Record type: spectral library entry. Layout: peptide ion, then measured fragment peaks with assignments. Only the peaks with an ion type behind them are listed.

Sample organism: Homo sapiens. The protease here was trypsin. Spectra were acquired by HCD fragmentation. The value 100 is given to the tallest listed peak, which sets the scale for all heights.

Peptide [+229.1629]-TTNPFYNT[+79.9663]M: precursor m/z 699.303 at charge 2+
'104.0531': 5 (immonium M)
'120.0809': 4 (immonium F)
'136.0756': 32 (immonium Y)
'150.0582': 4 (y1)
'217.1334': 7 (internal-PF-28)
'230.1699': 12 (cleaved tag)
'233.0953': 15 (y2-98)
'245.1282': 5 (internal-PF)
'278.1132': 3 (internal-YN)
'331.2173': 7 (b1)
'347.1379': 26 (y3-98)
'404.2701': 2 (a2)
'408.1909': 2 (internal-PFY)
'414.2538': 2 (b2-18)
'432.2650': 11 (b2)
'510.2006': 3 (y4-98)
'518.3134': 10 (a3)
'522.2341': 2 (internal-NPFY)
'528.2976': 4 (b3-18)
'546.3078': 100 (b3)
'615.3659': 2 (a4)
'643.3605': 12 (b4)
'762.4335': 26 (a5)
'773.4014': 3 (b5-17)
'790.4287': 44 (b5)
'925.4968': 13 (a6)
'953.4915': 9 (b6)
'1067.5352': 9 (b7)
Conf.: secure, 99%

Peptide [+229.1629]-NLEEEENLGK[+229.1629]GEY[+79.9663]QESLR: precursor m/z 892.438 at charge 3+
'102.0552': 12 (immonium E)
'112.0870': 11 (immonium R-17)
'158.0921': 16 (y1-17)
'175.1187': 84 (y1)
'230.1699': 92 (cleaved tag)
'288.2024': 14 (y2)
'316.2177': 13 (a1)
'344.2126': 49 (b1)
'375.2343': 41 (y3)
'429.3022': 18 (a2)
'457.2962': 23 (b2)
'586.3389': 40 (b3)
'715.3816': 32 (b4)
'738.3577': 20 (y10^2)
'794.8993': 12 (y11^2)
'795.4002': 18 (y11^2+i)
'807.9406': 26 (b10^2)
'844.4242': 30 (b5)
'851.9178': 9 (y12^2)
'852.4210': 13 (y12^2+i)
'859.7771': 41 (precursor-98^3)
'875.3645': 14 (y6)
'886.4269': 13 (precursor-18^3)
'886.7656': 100 (precursor-17^3)
'900.9685': 13 (b12^2)
'901.4742': 20 (b12^2+i)
'973.4653': 25 (b6)
'1061.4268': 32 (y8)
'1087.5081': 32 (b7)
'1200.5894': 14 (b8)
'1242.5757': 9 (b17-17^2)
Conf.: secure, 99%

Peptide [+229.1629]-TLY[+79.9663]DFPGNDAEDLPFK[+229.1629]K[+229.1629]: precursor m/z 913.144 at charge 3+
'120.0809': 14 (immonium F)
'136.0756': 9 (immonium Y)
'155.0813': 8 (internal-PG)
'230.1700': 89 (cleaved tag)
'269.1246': 9 (internal-PGN)
'303.2225': 9 (a1)
'331.2173': 28 (b1)
'376.2752': 41 (y1)
'384.1508': 28 (internal-PGND)
'416.3066': 6 (a2)
'444.3015': 17 (b2)
'489.3305': 69 (y4^2)
'545.8726': 100 (y5^2)
'594.3802': 11 (y6-18^2)
'603.3846': 9 (y6^2)
'687.3318': 10 (b3)
'703.4251': 25 (y8^2)
'733.5321': 10 (y2)
'784.3448': 22 (b4-18)
'802.3577': 73 (b4)
'880.4821': 10 (precursor-98^3)
'880.5998': 9 (y3)
'880.8164': 21 (precursor-98^3+i)
'886.4871': 22 (y12-17^2)
'894.9982': 31 (y12^2)
'907.1379': 17 (precursor-18^3)
'907.4713': 45 (precursor-17^3)
'921.4303': 9 (a5)
'931.4154': 12 (b5-18)
'949.4264': 52 (b5)
'968.5301': 13 (y13^2)
'977.6539': 81 (y4)
'1090.7373': 15 (y5)
'1205.7664': 10 (y6)
'1332.5586': 7 (b9)
'1647.6752': 7 (b12)
Conf.: secure, 99%

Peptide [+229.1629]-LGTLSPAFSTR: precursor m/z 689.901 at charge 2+
'112.0874': 5 (immonium R-17)
'120.0812': 24 (immonium F)
'158.0926': 6 (y1-17)
'175.1192': 26 (y1)
'230.1705': 100 (cleaved tag)
'259.1403': 6 (y2-17)
'315.2597': 14 (a1)
'316.1656': 3 (internal-PAF)
'343.2546': 12 (b1)
'400.2762': 5 (b2)
'473.3293': 6 (a3)
'501.3239': 6 (b3)
'614.4081': 8 (b4)
'661.3317': 3 (y6-17)
'678.3581': 4 (y6)
'680.8925': 4 (precursor-18^2)
'683.4285': 4 (b5-18)
'701.4401': 13 (b5)
'765.3892': 6 (y7)
'869.5305': 8 (b7)
'878.4735': 4 (y8)
'979.5210': 3 (y9)
'1016.6009': 3 (b8)
'1036.5426': 17 (y10)
Conf.: secure, 99%

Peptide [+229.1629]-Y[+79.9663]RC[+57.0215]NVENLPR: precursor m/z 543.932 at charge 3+
'112.0873': 28 (immonium R-17)
'158.0925': 23 (y1-17)
'175.1192': 81 (y1)
'230.1705': 21 (cleaved tag)
'255.1452': 100 (y2-17)
'272.1721': 64 (y2)
'315.1544': 26 (b2^2)
'452.1915': 23 (b4^2)
'499.2990': 68 (y4)
'566.2471': 35 (b6^2)
'566.7485': 38 (b6^2+i)
'610.3310': 26 (y5-18)
'612.2750': 33 (b2-17)
'623.2689': 63 (b7^2)
'628.3413': 57 (y5)
'886.3483': 27 (b4-17)
Conf.: secure, 99%

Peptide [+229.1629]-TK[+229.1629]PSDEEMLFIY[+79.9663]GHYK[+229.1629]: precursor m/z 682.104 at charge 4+
'104.0531': 5 (immonium M)
'110.0715': 38 (immonium H)
'120.0809': 33 (immonium F)
'167.0926': 8 (internal-GH-28)
'195.0876': 7 (internal-GH)
'216.0418': 14 (immonium Y(ph))
'230.1700': 26 (cleaved tag)
'233.1647': 7 (internal-LF-28)
'261.1595': 4 (internal-LF)
'338.7021': 21 (y3^2)
'344.7412': 10 (b2^2)
'357.1208': 4 (internal-IY[+79.9663])
'367.2130': 7 (y4^2)
'376.2753': 40 (y1)
'414.1416': 5 (internal-IY[+79.9663]G)
'438.1173': 4 (internal-Y[+79.9663]GH)
'488.7278': 20 (y5^2)
'494.2970': 35 (b5^2)
'504.1896': 4 (internal-FIY[+79.9663])
'539.3387': 70 (y2)
'545.2697': 9 (y6^2)
'558.8184': 14 (b6^2)
'618.8041': 8 (y7^2)
'623.3394': 79 (b7^2)
'659.3747': 4 (y3-17)
'676.3976': 13 (y3)
'677.8508': 6 (precursor-17^4)
'679.8547': 4 (b8-18^2)
'688.4751': 4 (b2)
'688.8596': 100 (b8^2)
'733.4186': 27 (y4)
'736.3979': 4 (b9-18^2)
'745.4017': 80 (b9^2)
'818.9360': 36 (b10^2)
'875.4780': 5 (b11^2)
'976.4485': 14 (y5)
'1089.5332': 6 (y6)
'1236.6028': 4 (y7)
'1376.7117': 4 (b8)
Conf.: secure, 98%